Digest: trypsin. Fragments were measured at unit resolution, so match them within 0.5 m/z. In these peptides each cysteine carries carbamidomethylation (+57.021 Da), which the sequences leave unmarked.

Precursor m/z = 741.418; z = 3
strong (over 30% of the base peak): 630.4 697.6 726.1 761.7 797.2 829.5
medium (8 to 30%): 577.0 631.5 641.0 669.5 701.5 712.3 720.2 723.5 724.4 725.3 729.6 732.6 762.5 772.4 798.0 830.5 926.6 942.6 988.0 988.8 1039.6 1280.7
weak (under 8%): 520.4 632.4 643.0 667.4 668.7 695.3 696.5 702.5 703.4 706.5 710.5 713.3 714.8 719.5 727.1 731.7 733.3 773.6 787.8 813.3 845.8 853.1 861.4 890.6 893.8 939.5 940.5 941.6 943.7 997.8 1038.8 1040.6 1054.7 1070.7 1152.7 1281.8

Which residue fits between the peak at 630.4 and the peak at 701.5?
A gap of 71.1 fits alanine (A), residue mass 71.0.

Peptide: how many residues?
The peptide is 22 residues long.

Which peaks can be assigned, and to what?
630.4	y6
701.5	y7
772.4	y8
829.5	y9
942.6	y10
1070.7	y11
712.3	b7
926.6	b9
1039.6	b10
1152.7	b11
577.0	b11²⁺
1280.7	b12
641.0	b12²⁺
697.6	b13²⁺
726.1	b14²⁺
761.7	b15²⁺
797.2	b16²⁺
988.0	b20²⁺
1038.8	b21²⁺
631.5	y6+i
702.5	y7+i
773.6	y8+i
830.5	y9+i
943.7	y10+i
1040.6	b10+i
1281.8	b12+i

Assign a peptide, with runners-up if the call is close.
LGNVDNVTLLLQLGAAPDAVTK
Reliability: secure

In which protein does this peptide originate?
Ankyrin-2 (CGI_10019530, K1Q086), residues 508 to 529.

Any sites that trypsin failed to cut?
No site was missed.

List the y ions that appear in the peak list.
y6, y7, y8, y9, y10 and y11.

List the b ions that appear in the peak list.
b7, b9, b10, b11, b12, b13, b14, b15, b16, b20 and b21.